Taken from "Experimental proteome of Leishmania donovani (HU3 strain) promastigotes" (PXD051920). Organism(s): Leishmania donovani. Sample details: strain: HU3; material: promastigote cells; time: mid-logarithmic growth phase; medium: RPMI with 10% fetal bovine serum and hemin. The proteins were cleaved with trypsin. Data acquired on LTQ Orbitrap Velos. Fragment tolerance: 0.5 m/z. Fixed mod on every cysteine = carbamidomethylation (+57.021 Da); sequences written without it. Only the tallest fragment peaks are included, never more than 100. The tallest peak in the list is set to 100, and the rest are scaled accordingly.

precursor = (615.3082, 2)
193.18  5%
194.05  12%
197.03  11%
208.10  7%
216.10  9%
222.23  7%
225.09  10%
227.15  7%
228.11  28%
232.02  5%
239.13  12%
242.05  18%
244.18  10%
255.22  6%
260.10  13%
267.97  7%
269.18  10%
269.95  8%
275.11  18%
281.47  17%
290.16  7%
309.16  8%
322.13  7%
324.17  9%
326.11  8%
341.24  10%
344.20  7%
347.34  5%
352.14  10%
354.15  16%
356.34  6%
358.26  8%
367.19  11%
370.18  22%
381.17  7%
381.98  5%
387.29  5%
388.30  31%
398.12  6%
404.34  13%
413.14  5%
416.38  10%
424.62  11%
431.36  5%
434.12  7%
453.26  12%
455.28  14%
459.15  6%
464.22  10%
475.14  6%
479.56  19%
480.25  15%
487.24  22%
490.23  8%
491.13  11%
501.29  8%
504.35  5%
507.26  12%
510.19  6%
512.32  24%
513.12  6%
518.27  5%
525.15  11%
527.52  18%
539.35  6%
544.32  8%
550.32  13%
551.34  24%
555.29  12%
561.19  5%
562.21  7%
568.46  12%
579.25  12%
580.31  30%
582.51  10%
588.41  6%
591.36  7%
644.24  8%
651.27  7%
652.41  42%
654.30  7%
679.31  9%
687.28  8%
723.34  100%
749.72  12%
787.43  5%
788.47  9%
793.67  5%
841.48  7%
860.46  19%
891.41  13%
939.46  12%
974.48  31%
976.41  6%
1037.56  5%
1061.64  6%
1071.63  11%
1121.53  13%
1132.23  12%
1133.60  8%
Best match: PASNHATSAAFR
Estimated probability: 0.99
Mods: none; Elemental formula: C52H80N18O17; Calculated monoisotopic mass: 1228.5949 Da; Error: +5.7 ppm; Matched intensity: 31%; Protein match: Insulinase (Peptidase M16) family protein (CGC20_0335, A0A3S7X938); Protein's organism: Leishmania donovani
Peak assignments: 228.11: a3; 322.13: y2; 352.14: b4-18; 370.18: b4; 464.22: y4; 490.23: b5-17; 507.26: b5; 550.32: a6; 551.34: y5; 561.19: b6-17; 652.41: y6; 679.31: b7; 723.34: y7; 860.46: y8; 891.41: b10-17; 974.48: y9; 1037.56: b11-18; 1061.64: y10